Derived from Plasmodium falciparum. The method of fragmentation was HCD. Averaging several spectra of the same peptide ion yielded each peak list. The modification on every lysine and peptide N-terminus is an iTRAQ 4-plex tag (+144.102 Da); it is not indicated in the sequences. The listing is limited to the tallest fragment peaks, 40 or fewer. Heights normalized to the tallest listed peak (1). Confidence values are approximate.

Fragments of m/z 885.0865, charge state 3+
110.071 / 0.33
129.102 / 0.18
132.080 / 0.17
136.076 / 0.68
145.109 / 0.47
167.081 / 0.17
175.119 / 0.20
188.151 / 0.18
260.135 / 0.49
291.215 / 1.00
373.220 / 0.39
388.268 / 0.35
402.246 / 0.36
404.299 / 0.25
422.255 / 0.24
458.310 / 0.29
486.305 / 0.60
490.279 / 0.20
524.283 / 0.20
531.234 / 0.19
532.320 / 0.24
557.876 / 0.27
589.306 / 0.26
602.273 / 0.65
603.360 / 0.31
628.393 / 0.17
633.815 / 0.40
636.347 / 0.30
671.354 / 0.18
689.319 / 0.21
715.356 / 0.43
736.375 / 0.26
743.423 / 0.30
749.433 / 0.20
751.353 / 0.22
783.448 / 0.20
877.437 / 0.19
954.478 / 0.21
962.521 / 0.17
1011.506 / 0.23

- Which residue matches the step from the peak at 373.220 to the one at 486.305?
  Observed 113.085, residue mass 113.084, matched to leucine or isoleucine (L/I).

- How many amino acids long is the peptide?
  It has 20 residues.

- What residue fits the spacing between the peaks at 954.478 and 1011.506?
  Gap: 57.028 | Match: glycine (G) | Residue mass: 57.021

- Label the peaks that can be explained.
  y1 175.119
y4 524.283
y5 671.354
y7 954.478
y8 1011.506
b1 260.135
b2 373.220
b3 486.305
b5 743.423
b9 2+ 633.815
a3 458.310
H immonium 110.071
Y immonium 136.076
cleaved tag 145.109

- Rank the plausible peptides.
  - DIIWAQEEHMNMGPWFYVSR (0.99)